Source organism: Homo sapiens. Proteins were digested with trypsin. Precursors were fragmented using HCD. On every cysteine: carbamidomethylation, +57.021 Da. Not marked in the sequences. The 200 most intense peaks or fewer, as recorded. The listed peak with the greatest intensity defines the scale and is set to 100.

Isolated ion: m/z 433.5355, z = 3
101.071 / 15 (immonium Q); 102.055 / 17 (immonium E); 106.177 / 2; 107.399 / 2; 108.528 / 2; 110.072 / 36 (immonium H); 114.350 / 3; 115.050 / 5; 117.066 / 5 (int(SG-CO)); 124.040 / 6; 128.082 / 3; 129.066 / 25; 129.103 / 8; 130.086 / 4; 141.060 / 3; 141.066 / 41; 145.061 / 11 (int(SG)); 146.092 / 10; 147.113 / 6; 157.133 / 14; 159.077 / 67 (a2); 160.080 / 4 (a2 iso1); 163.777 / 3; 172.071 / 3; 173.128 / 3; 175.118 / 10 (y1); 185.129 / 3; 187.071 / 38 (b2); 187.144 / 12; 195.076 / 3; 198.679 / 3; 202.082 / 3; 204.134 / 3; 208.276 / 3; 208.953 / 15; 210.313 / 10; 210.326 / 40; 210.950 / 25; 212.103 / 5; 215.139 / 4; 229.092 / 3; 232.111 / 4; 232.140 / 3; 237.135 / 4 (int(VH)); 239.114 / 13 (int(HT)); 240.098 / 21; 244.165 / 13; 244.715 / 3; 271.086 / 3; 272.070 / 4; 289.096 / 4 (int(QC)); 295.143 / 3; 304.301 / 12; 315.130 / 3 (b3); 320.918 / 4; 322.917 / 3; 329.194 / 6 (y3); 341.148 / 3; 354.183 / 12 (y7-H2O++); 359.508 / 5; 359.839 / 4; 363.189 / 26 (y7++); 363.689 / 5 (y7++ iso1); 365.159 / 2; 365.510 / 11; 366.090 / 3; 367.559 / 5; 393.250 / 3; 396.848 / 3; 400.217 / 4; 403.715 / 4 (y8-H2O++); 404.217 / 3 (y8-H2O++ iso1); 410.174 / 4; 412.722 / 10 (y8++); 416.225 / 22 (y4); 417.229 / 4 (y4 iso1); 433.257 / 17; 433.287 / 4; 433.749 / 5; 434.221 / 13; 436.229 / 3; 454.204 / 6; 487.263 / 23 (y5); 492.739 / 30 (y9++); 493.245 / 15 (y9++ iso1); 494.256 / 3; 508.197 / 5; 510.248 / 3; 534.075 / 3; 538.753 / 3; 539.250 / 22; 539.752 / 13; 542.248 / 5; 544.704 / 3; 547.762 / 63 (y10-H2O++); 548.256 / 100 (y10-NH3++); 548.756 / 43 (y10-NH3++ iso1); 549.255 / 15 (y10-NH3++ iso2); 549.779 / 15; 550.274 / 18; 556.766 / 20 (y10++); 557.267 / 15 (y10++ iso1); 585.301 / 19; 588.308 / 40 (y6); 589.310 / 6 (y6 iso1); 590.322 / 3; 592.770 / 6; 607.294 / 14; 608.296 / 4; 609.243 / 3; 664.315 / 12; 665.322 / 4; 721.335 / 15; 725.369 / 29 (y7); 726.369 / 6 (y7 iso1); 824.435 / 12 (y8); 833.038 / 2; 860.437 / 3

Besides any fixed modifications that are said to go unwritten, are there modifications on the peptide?
Modifications to report: none.

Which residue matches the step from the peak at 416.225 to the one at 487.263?
Here the gap is 71.038, a match for alanine (A) with its residue mass of 71.037.

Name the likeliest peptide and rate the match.
GEQCVHTASGPR
Certainty: confident, 99%

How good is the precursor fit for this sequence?
From the calculated m/z, 433.5351, an error of +1.0 ppm follows.